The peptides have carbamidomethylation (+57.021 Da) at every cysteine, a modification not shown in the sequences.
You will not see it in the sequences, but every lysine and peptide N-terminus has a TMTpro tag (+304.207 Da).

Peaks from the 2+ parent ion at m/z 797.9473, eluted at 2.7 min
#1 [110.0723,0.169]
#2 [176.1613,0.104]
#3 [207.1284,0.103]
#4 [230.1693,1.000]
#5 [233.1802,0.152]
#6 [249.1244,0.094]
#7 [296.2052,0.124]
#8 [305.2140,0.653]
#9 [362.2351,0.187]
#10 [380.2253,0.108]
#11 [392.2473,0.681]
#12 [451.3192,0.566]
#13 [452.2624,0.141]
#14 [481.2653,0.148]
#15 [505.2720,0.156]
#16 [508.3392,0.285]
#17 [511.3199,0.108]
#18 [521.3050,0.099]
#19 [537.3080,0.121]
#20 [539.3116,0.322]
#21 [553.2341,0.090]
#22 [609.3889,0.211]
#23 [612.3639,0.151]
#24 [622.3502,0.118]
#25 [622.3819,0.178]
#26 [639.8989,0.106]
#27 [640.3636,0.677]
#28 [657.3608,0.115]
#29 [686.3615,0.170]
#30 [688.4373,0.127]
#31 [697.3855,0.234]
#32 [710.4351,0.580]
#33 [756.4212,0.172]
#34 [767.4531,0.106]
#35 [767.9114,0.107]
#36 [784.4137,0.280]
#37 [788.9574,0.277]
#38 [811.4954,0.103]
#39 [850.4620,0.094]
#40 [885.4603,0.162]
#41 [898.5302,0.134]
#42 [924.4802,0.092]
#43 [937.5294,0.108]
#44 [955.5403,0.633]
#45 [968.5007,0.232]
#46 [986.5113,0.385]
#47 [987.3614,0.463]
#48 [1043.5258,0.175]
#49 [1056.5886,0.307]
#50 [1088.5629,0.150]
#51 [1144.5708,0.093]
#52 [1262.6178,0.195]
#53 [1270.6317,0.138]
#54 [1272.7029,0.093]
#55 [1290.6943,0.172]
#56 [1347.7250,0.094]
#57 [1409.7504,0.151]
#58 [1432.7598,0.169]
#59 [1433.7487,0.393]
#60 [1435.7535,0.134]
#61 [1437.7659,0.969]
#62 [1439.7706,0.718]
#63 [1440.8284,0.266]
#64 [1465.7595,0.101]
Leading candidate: SFTGSTTTGK [0.99]
PTMs: only the fixed ones
Molecular formula: C57[13C]14H117N13[15N]4O23
Calculated monoisotopic mass: 1593.8859 Da
Precursor mass error: -3.7 ppm
Intensity explained: 49%
Backbone bonds with an ion: 9 of 9
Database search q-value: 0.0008
From protein: Succinate-semialdehyde dehydrogenase, mitochondrial (ALDH5A1, P51649)
Species: Homo sapiens
Neutral mass: 1593.880 Da
Residues whose order the peaks leave open: none
Peak assignments: 392.2473 b1, 640.3636 b3, 305.2140 intact tag, 955.5403 y7, 710.4351 y4, 451.3192 y1, 986.5113 b7, 539.3116 b2, 1056.5886 y8, 508.3392 y2, 784.4137 b5, 788.9574 precursor-H2O²⁺, 697.3855 b4, 968.5007 b7-H2O, 609.3889 y3, 756.4212 a5, 885.4603 b6, 612.3639 a3, 898.5302 y6, 622.3502 b3-H2O, 511.3199 a2, 937.5294 y7-H2O, 811.4954 y5, 521.3050 b2-H2O, 249.1244 internal-FT, 1144.5708 b9

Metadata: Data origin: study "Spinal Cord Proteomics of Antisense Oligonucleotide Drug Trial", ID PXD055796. Sample origin: Homo sapiens. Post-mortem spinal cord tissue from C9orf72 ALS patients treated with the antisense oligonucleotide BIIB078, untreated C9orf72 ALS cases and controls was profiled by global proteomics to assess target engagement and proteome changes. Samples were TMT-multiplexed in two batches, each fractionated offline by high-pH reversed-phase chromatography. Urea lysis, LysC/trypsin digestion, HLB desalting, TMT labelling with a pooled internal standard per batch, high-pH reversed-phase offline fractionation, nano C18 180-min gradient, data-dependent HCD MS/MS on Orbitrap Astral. Conditions of this sample: run type: fraction series; material: spinal cord tissue; extract: high-pH reversed-phase peptide fraction; fraction: 06. The protease used was trypsin. The spectra come from Orbitrap Astral, and fragmentation was by HCD.